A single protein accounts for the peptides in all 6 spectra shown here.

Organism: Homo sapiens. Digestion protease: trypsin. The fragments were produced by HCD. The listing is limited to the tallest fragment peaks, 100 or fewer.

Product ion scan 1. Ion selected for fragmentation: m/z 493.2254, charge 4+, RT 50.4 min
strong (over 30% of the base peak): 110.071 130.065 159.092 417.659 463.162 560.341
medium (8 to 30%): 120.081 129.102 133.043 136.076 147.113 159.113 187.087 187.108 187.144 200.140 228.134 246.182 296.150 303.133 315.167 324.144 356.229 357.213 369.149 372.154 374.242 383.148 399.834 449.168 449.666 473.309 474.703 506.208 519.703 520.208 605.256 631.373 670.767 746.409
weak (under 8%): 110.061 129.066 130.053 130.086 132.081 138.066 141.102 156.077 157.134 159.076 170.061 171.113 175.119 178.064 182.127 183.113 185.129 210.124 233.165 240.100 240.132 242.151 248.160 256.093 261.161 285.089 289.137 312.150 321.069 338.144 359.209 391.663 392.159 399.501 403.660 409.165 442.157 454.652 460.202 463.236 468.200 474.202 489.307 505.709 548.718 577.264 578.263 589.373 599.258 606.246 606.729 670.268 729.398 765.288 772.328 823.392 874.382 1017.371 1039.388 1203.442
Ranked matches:
- HWSGHC[+57.0215]C[+57.0215]LWDASVQVK - firm, 99%
Annotated peaks:
147.113	y1
246.182	y2
374.242	y3
473.309	y4
560.341	y5
631.373	y6
746.409	y7
324.144	b2
468.200	b4
605.256	b5
303.133	b5^2
765.288	b6
383.148	b6^2
463.162	b7^2
519.703	b8^2
670.268	b10^2
129.102	y1-H2O
130.086	y1-NH3
356.229	y3-H2O
357.213	y3-NH3
296.150	a2
577.264	a5
159.076	int. AS
159.113	int. SV-CO
187.108	int. SV
200.140	int. VQ-CO
228.134	int. VQ
315.167	int. SVQ
321.069	int. C[+57.0215]C[+57.0215]
460.202	int. C[+57.0215]LW
110.071	Imm-H
133.043	Imm-C(cam)
159.092	Imm-W
670.767	b10^2 isotope

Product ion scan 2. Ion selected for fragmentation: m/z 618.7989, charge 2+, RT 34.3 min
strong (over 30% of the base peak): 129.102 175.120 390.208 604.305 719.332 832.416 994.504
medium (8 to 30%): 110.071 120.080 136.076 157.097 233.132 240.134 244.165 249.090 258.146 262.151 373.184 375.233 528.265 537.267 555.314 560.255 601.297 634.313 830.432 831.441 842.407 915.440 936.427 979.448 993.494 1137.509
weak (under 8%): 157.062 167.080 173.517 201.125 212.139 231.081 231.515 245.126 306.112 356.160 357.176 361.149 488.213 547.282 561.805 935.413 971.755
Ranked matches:
- VGTM[+15.9949]LDGGDLSR - firm, 99%
Annotated peaks:
175.120	y1
262.151	y2
375.233	y3
547.282	y5
604.305	y6
719.332	y7
832.416	y8
979.448	y9
1137.509	y11
157.097	b2
258.146	b3
245.126	y2-NH3
560.255	y11-H2O^2
240.134	b3-H2O
129.102	a2
201.125	int. LS
231.081	int. TM[+15.9949]-H2O
249.090	int. TM[+15.9949]
306.112	int. GTM[+15.9949]

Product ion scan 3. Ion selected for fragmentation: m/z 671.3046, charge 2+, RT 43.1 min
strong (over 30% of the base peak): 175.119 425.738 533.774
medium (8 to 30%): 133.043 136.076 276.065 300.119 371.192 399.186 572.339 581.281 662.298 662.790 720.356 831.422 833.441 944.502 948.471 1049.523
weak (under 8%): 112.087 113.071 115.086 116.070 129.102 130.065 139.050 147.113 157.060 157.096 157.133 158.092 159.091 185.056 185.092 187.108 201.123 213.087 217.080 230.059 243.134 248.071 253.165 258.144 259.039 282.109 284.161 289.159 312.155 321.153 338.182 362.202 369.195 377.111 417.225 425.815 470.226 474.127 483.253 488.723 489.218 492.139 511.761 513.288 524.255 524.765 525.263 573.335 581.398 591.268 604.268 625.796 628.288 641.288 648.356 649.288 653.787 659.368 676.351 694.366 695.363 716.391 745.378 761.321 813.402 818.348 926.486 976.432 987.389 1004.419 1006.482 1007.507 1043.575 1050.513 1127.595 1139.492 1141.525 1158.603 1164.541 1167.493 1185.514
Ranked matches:
- C[+57.0215]DTDLRGWYR - firm, 99%
Annotated peaks:
175.119	y1
338.182	y2
524.255	y3
581.281	y4
369.195	y5^2
425.738	y6^2
483.253	y7^2
533.774	y8^2
276.065	b2
377.111	b3
492.139	b4
761.321	b6
818.348	b7
1004.419	b8
1167.493	b9
158.092	y1-NH3
321.153	y2-NH3
720.356	y5-NH3
833.441	y6-NH3
417.225	y6-NH3^2
948.471	y7-NH3
1049.523	y8-NH3
524.765	y8-H2O^2
525.263	y8-NH3^2
1164.541	y9-NH3
474.127	b4-H2O
987.389	b8-NH3
133.043	a1
248.071	a2
976.432	a8
1139.492	a9
662.298	parent-H2O^2
662.790	parent-NH3^2
217.080	int. DT
112.087	Imm-R-NH3
136.076	Imm-Y
159.091	Imm-W

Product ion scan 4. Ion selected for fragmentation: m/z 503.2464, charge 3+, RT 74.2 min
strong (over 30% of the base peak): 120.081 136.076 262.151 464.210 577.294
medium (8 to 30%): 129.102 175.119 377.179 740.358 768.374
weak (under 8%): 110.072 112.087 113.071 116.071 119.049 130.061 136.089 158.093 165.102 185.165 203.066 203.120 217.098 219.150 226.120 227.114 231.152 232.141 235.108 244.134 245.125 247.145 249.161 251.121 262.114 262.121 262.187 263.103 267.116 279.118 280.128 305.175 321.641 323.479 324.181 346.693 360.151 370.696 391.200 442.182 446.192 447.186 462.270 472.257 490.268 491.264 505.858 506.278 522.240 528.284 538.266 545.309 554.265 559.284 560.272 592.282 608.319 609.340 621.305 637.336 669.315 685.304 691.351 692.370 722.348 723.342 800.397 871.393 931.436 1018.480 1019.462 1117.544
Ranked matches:
- FDKVFMYLSDSR - firm, 99%
Annotated peaks:
175.119	y1
262.151	y2
377.179	y3
464.210	y4
577.294	y5
740.358	y6
871.393	y7
1018.480	y8
1117.544	y9
263.103	b2
391.200	b3
490.268	b4
637.336	b5
768.374	b6
931.436	b7
158.093	y1-NH3
245.125	y2-NH3
360.151	y3-NH3
447.186	y4-NH3
559.284	y5-H2O
560.272	y5-NH3
722.348	y6-H2O
723.342	y6-NH3
472.257	b4-H2O
235.108	a2
462.270	a4
609.340	a5
203.066	int. SD
219.150	int. VF-CO
247.145	int. VF
251.121	int. FM-CO
279.118	int. FM
442.182	int. FMY
506.278	int. KVFM
112.087	Imm-R-NH3
120.081	Imm-F
136.076	Imm-Y

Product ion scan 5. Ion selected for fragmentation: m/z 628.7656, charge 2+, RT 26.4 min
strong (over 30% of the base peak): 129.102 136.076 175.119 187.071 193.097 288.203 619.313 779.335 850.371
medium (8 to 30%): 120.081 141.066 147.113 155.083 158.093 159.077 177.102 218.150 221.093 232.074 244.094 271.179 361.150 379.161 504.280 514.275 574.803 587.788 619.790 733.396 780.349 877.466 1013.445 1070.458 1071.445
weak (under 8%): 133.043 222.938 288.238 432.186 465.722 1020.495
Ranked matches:
- GEGYAC[+57.0215]DTDLR - firm, 99%
Annotated peaks:
175.119	y1
288.203	y2
504.280	y4
779.335	y6
850.371	y7
1013.445	y8
1070.458	y9
187.071	b2
244.094	b3
158.093	y1-NH3
271.179	y2-NH3
159.077	a2
193.097	int. GY-CO
221.093	int. GY
232.074	int. AC[+57.0215]
133.043	Imm-C(cam)
136.076	Imm-Y

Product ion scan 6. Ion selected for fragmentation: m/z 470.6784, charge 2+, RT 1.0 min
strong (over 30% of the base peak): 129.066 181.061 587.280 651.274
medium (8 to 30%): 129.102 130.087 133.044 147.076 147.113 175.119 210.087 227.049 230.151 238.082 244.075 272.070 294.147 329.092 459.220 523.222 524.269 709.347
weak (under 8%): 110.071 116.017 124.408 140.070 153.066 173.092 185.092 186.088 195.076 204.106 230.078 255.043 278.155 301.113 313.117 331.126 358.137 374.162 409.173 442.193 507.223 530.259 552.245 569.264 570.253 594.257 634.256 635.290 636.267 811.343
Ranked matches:
- EC[+57.0215]GANDM[+15.9949]K - firm, 99%
Annotated peaks:
147.113	y1
294.147	y2
409.173	y3
523.222	y4
594.257	y5
651.274	y6
129.102	y1-H2O
130.087	y1-NH3
230.151	y2-CH4SO
459.220	y4-CH4SO
530.259	y5-CH4SO
587.280	y6-CH4SO
634.256	y6-NH3
272.070	b2-H2O
329.092	b3-H2O
301.113	int. AND
358.137	int. GAND
133.044	Imm-C(cam)

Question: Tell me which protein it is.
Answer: Uromodulin (UMOD, P07911).

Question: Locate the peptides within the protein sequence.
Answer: GEGYACDTDLR (190-200), CDTDLRGWYR (195-204), HWSGHCCLWDASVQVK (250-265), ECGANDMK (334-341), FDKVFMYLSDSR (354-365), VGTMLDGGDLSR (487-498).

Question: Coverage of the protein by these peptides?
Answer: 63 of 640 residues covered (10%).